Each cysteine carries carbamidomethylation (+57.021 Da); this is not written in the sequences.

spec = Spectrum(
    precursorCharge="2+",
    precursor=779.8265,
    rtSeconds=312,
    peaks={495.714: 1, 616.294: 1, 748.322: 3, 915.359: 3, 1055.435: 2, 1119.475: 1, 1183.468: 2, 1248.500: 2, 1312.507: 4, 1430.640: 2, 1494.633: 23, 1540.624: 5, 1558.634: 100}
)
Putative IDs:
- FVEMHTEM[Oxidation]M[Oxidation]SER: 80%
- FVEM[Oxidation]HTEM[Oxidation]MSER: 5%
- something unlisted: 15%
Measured neutral mass: 1557.638 Da
Peak identities for the leading candidate: {"1558.634": "p", "1312.507": "y10", "915.359": "y7", "1183.468": "y9", "1248.500": "y10-CH4SO"}

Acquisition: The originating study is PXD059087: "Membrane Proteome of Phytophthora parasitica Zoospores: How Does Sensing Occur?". The sample under study is from Phytophthora nicotianae. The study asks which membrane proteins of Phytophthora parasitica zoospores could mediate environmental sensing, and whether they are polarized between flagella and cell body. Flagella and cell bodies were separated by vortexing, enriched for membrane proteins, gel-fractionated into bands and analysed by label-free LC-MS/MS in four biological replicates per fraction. Sample details: material: zoospore flagella membrane fraction; time: zoospore stage; medium: V8 liquid medium, then 2% water agar for 7 days, zoospores released in water; extract: membrane-enriched (Mem-PER), SDS-PAGE gel band in-gel tryptic digest. The peptides come from proteins digested with trypsin. For these measurements the instrument was timsTOF Pro.